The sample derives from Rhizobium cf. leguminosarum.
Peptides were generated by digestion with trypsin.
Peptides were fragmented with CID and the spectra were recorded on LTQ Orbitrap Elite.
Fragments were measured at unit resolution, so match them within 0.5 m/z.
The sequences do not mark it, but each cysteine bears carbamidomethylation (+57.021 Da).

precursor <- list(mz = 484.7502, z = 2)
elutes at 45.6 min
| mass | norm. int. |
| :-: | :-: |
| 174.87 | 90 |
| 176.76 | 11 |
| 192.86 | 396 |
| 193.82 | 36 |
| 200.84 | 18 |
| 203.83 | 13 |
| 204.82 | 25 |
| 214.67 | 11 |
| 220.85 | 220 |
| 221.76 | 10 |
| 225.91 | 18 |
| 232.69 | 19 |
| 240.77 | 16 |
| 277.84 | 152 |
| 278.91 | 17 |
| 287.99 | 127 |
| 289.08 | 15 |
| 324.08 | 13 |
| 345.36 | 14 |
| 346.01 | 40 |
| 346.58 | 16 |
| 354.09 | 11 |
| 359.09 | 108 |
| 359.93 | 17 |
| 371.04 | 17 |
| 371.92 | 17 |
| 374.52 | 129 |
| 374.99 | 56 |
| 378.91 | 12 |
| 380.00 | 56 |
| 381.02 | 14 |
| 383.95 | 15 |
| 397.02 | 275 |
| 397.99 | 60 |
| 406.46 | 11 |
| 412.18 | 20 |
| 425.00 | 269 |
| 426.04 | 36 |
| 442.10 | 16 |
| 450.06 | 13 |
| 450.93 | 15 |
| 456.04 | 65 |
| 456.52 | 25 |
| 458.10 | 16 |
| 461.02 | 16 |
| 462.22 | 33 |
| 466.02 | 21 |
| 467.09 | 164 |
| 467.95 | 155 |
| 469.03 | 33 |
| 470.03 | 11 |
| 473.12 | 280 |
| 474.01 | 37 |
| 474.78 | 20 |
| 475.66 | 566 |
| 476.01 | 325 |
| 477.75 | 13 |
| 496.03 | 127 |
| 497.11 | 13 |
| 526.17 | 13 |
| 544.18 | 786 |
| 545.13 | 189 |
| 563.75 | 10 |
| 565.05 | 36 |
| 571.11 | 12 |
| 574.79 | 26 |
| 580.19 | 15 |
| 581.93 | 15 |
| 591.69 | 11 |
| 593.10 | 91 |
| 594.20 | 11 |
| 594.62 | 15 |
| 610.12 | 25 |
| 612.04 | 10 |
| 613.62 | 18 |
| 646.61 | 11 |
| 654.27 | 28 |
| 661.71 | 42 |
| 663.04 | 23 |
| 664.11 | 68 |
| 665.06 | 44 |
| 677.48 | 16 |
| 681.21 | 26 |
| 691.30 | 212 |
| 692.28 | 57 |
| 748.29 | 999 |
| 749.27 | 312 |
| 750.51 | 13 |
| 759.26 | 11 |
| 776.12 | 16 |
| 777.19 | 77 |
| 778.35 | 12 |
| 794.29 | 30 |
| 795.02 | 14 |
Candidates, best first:
- GYGFANALR	99%
Share of listed intensity explained: 76%
Backbone bonds with an ion: 7 of 8
Residues whose order the peaks leave open: G1-Y2
Annotation: y_1 (174.87); a_2 (192.86); b_2 (220.85); b_3 (277.84); y_2 (287.99); y_6^2+ (346.01); y_3 (359.09); y_3 isotope (359.93); y_7^2+ (374.52); a_4 (397.02); b_4 (425.00); b_4 isotope (426.04); y_4 (473.12); y_4 isotope (474.01); parent-H2O^2+ (475.66); b_5 (496.03); b_5 isotope (497.11); y_5 (544.18); y_5 isotope (545.13); b_6-NH3 (593.10); b_6-NH3 isotope (594.20); b_6 (610.12); b_7-H2O (663.04); b_7-NH3 (664.11); b_7 (681.21); y_6 (691.30); y_6 isotope (692.28); y_7 (748.29); y_7 isotope (749.27); b_8-NH3 (777.19); b_8-NH3 isotope (778.35); b_8 (794.29)